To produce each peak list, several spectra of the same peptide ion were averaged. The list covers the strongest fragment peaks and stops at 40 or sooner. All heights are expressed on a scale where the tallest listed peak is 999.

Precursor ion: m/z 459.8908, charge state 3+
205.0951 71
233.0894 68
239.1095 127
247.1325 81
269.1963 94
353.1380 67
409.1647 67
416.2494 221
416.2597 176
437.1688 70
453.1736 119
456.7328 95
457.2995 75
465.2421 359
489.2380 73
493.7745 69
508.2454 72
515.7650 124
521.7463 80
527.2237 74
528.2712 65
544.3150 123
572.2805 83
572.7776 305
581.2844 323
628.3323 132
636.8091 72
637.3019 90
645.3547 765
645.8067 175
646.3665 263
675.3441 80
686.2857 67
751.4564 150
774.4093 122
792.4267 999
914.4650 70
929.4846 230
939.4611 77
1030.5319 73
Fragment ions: 416.2597 y3 +QLR | 544.3150 y4 +Q | 645.3547 y5 +T | 792.4267 y6 +F | 929.4846 y7 +H | 465.2421 y7++ | 1030.5319 y8 +T | 515.7650 y8++ | 581.2844 y9++ +M | 645.8067 y10++ +E | 628.3323 y5-NH3 | 774.4093 y6-H2O | 456.7328 y7-NH3++ | 572.2805 y9-H2O++ | 572.7776 y9-NH3++ | 636.8091 y10-H2O++ | 637.3019 y10-NH3++ | 205.0951 internal MT-CO | 233.0894 internal MT | 239.1095 internal TH | 646.3665 y5 13C
Match: SEMTHFTQQLR (confidence 99%)
Modified residues: none | Order not shown by the fragments: Q9-R11

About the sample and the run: This one is from Zea mays. Peptides were fragmented with CID.